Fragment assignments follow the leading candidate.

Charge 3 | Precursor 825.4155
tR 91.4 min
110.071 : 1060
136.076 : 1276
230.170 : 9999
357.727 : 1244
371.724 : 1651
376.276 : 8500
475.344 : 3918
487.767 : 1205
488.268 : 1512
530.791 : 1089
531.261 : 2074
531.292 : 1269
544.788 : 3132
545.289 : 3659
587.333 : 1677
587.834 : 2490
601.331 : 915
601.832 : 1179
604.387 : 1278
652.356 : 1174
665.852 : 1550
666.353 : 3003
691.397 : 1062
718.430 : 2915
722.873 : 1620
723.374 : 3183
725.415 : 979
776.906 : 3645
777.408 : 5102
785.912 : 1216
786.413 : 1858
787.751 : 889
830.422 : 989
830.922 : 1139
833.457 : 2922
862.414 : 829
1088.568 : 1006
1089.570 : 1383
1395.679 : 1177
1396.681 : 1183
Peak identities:
376.28 y1
475.34 y2
604.39 y3
718.43 y4
833.46 y5
371.72 b4++
725.42 b4-NH3
487.77 b6-H3PO4++
1088.57 b7-H3PO4
544.79 b7-H3PO4++
601.33 b8-H3PO4++
665.85 b9-H3PO4++
722.87 b10-H3PO4++
136.08 Y immonium
230.17 tag ion
545.29 b7-H3PO4++ 13C
601.83 b8-H3PO4++ 13C
Best candidate: (tmt)-LRNEYS(ph)NLENVDNEVK(tmt), confident, 99%
Mass error: -0.4 ppm
Explained intensity: 54%
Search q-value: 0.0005
Protein match: Uncharacterized protein (PF3D7_1313800, C0H5B3)
Position in protein: 1800-1815

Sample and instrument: Species: Plasmodium falciparum 3D7. Saponin-lysed schizont pellets, urea lysis, LysC/trypsin digestion, TMT10plex labelling and pooling, SMOAC (TiO2 then Fe-NTA) phosphopeptide enrichment, basic reversed-phase fractionation; Orbitrap Eclipse with HCD MS2 or SPS-MS3 acquisition. Sample details: strain: 3D7 DiCre PP7-HA:loxP; material: schizonts (saponin-lysed parasite pellet); medium: RPMI 1640 with Albumax II in human erythrocytes; extract: SMOAC phosphopeptide enrichment, basic reversed-phase fractionation; tmt channels: vehicle (DMSO) vs rapamycin-induced PP7 disruption, 5 each; fraction: fraction 4. Proteolysis: trypsin. The fragmentation method was HCD, and the measurements were made on Orbitrap Eclipse.